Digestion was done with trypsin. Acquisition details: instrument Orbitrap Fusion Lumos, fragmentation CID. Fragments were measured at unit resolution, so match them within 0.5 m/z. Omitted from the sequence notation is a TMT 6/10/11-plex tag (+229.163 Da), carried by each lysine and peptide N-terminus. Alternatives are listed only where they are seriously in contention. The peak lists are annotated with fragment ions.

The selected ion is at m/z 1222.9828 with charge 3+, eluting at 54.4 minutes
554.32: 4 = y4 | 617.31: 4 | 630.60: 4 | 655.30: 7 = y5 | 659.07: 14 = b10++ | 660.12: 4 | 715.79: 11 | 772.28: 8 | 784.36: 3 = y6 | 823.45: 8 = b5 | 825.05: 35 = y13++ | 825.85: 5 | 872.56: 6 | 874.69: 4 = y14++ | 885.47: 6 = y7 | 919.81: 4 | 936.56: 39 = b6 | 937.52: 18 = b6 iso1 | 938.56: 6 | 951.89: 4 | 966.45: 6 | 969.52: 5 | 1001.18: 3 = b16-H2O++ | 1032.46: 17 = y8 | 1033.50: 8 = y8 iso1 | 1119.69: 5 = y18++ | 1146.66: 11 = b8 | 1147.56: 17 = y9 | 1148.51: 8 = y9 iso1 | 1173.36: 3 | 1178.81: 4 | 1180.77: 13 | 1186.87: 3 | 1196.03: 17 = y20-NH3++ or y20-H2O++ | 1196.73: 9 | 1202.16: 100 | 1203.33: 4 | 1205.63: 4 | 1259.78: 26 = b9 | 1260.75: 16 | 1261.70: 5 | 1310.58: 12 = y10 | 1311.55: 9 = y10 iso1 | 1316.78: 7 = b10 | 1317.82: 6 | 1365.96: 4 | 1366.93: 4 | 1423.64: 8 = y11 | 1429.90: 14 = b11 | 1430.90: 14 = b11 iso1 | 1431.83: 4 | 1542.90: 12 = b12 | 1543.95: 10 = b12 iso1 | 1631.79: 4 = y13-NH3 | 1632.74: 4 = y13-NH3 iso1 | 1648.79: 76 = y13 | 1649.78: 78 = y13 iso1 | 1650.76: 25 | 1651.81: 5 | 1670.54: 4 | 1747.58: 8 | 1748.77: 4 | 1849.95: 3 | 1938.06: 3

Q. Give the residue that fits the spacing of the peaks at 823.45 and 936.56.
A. The gap comes to 113.11. The residue that fits is leucine or isoleucine (L/I), residue mass 113.08.

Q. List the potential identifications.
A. VAM(ox)LYLPLIGIIM(ox)ETVPQLYDFTETHNQR
Confidence: 0.99
Other possibilities: none close

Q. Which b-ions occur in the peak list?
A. b5, b6, b8, b9, b10, b11 and b12.